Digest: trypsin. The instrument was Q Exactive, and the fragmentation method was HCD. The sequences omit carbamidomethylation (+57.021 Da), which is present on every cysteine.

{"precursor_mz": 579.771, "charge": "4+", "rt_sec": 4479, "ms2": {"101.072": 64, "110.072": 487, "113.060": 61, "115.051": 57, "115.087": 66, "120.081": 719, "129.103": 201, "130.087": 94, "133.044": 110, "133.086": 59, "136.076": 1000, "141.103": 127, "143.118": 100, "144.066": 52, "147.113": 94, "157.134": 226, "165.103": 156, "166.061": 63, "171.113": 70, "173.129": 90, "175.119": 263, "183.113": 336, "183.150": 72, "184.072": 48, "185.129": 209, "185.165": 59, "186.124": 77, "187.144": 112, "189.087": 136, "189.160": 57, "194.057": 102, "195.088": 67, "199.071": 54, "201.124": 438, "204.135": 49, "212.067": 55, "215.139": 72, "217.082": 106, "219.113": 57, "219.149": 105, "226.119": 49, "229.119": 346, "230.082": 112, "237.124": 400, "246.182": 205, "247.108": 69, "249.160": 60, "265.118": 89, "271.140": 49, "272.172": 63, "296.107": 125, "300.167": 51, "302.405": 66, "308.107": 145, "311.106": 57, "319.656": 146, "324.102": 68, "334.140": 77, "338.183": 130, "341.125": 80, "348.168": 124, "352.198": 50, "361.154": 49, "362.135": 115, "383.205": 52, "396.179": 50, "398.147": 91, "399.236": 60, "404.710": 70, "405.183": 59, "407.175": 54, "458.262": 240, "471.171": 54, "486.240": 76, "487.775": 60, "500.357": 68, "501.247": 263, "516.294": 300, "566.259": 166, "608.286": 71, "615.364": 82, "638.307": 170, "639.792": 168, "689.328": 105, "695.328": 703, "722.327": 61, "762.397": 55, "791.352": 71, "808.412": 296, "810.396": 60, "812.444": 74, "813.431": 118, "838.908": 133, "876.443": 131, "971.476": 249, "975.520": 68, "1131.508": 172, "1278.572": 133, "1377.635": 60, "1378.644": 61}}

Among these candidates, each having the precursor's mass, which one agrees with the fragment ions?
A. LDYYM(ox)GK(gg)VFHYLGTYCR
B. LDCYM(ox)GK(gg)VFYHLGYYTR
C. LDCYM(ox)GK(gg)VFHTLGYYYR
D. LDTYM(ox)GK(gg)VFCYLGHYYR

LDTYM(ox)GK(gg)VFCYLGHYYR, labeled D. Ion matches (b and y): 2 for A, 2 for B, 4 for C and 20 for D.

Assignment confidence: 0.99
Explained peaks:
175.119	y1
338.183	y2
501.247	y3
638.307	y4
319.656	y4++
695.328	y5
348.168	y5++
808.412	y6
404.710	y6++
971.476	y7
486.240	y7++
1131.508	y8
566.259	y8++
1278.572	y9
639.792	y9++
1377.635	y10
689.328	y10++
810.396	y11++
838.908	y12++
229.119	b2
201.124	a2
143.118	internal LG-CO
171.113	internal LG
189.087	internal DT-CO
195.088	internal GH
199.071	internal DT-H2O
217.082	internal DT
237.124	internal TY-CO
247.108	internal TY-H2O
265.118	internal TY
272.172	internal GK(gg)-CO
296.107	internal CY-CO
300.167	internal GK(gg)
308.107	internal FC
311.106	internal YM(ox)
324.102	internal CY
399.236	internal GK(gg)V
407.175	internal VFC
471.171	internal FCY
110.072	Imm-H
120.081	Imm-F
133.044	Imm-C(cam)
136.076	Imm-Y
1378.644	y10 isotope